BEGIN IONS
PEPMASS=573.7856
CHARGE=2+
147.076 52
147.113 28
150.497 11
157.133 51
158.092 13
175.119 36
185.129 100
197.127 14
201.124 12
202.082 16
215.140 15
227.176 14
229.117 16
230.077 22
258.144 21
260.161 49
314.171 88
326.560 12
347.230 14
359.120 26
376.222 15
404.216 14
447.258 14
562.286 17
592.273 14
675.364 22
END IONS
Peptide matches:
- NDEIIDATQK, 99%
Modifications: none
Elemental formula: C47H79N13O20
Calculated mass: 1145.5564 Da
Matched intensity: 26%
Cleavages seen: 7 of 9
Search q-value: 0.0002
Protein: Histone-lysine N-methyltransferase SETD2 (SETD2, Q9BYW2)
Observed mass: 1145.557 Da
Order taken from the database: N1-D2, T8-Q9
Assigned peaks:
  147.113 y1
  376.222 y3
  447.258 y4
  562.286 y5
  675.364 y6
  230.077 b2
  359.120 b3
  258.144 y2-NH3
  202.082 a2

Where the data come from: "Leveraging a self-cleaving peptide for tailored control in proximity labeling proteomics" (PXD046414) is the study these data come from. Sample source (organism): Homo sapiens. Recorded for this sample: material: cells; extract: streptavidin pull-down of biotinylated proteins. Enzymatic digestion was performed using trypsin. Data acquired on Q Exactive HF. Where isotope peaks gave a fragment's charge, it was converted to its singly charged m/z.